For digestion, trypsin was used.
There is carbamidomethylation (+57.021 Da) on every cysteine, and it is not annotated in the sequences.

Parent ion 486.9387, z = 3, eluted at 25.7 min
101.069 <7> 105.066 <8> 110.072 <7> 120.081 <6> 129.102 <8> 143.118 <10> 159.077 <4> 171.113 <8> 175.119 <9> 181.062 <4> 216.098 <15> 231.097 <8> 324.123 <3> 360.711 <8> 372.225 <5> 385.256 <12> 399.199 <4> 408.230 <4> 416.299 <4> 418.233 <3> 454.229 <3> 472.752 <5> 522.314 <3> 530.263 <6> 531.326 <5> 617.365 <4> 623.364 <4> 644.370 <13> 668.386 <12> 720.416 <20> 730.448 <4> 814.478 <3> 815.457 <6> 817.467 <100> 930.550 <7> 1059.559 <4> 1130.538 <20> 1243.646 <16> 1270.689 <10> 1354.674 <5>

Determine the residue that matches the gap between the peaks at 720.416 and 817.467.
The interval measures 97.051 and matches proline (P), residue mass 97.053.

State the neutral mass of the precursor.
By the relation M = (m/z − 1.00728) × 3, M is 1457.794 Da.

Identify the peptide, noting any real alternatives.
1. VAQTELPPTHPIR - firm, 99%

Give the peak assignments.
110.07 -> immonium H, 143.12 -> a2, 171.11 -> b2, 175.12 -> y1, 231.10 -> int. TE, 360.71 -> y6^2, 385.26 -> y3, 522.31 -> y4, 623.36 -> y5, 720.42 -> y6, 817.47 -> y7, 930.55 -> y8, 1270.69 -> y11-H2O

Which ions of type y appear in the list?
y1, y3, y4, y5, y6, y7 and y8.

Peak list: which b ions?
b2.

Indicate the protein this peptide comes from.
14-3-3 domain-containing protein (SMACR_00625, A0A8S8ZRF9), residues 157 to 169.

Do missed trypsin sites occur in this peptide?
No, none.